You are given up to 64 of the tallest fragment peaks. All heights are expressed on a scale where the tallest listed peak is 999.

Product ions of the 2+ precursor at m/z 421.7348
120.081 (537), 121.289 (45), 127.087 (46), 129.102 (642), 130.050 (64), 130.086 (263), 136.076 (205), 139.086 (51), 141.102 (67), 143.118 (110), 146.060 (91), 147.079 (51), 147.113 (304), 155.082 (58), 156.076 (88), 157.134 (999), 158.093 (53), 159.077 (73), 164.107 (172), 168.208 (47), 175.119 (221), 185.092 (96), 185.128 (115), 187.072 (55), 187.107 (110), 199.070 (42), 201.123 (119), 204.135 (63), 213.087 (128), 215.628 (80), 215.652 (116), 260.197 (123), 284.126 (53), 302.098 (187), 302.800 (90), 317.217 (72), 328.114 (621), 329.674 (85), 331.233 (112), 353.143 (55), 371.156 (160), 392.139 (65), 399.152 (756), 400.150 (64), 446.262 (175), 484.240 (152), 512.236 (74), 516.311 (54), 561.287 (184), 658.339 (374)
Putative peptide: AIPDDAIK
Certainty: very strong
Other candidates: n/a
Elemental formula: C37H63N9O13 | Monoisotopic mass: 841.4545 Da | Matched intensity: 60% | Cleavages seen: 6 of 7 | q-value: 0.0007 | Cleavage: one end was not made by the enzyme
Peak identities: 129.102 (y1-H2O) | 130.086 (y1-NH3) | 147.113 (y1) | 157.134 (a2) | 185.128 (b2) | 260.197 (y2) | 302.098 (DDA internal) | 328.114 (PDD internal) | 329.674 (y6++) | 331.233 (y3) | 399.152 (PDDA internal) | 446.262 (y4) | 484.240 (a5) | 512.236 (b5) | 561.287 (y5) | 658.339 (y6)

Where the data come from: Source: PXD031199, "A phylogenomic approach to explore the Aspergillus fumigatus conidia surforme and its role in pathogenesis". Sample details: material: conidial surface peptides (trypsin shaving); medium: potato dextrose agar. Proteins were cut into peptides with trypsin. These spectra were measured on Q Exactive HF.